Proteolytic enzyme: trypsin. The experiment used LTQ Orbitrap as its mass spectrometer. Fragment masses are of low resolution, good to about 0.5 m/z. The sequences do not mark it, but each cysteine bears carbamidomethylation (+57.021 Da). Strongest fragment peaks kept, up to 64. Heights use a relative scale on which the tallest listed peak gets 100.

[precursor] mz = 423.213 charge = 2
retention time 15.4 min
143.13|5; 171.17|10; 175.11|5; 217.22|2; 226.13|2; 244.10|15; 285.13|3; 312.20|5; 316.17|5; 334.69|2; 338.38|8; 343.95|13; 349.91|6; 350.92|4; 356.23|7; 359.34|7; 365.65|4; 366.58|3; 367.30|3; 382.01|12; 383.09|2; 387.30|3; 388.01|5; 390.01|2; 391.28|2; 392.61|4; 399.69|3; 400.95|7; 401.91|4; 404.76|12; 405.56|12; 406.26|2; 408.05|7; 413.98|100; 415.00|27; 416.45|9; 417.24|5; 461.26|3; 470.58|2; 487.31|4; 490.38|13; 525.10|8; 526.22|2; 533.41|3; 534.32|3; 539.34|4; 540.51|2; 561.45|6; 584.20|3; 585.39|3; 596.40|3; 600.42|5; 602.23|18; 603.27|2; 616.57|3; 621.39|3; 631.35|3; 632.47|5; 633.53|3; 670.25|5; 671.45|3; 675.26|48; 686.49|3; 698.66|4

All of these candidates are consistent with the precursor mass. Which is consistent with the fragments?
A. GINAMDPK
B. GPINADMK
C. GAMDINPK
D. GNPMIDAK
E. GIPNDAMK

A, peptide GINAMDPK. Count of matched b and y ions: 11 for A, 1 for B, 3 for C, 1 for D and 4 for E.

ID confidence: 0.99
Ion assignments:
m/z 413.98: precursor-H2O++
m/z 675.26: y6+
m/z 602.23: b6+
m/z 244.10: y2+
m/z 490.38: y4+
m/z 171.17: b2+
m/z 356.23: b4+
m/z 359.34: y3+
m/z 143.13: a2+
m/z 487.31: b5+
m/z 285.13: b3+
m/z 584.20: b6-H2O+
m/z 603.27: b6+ M+1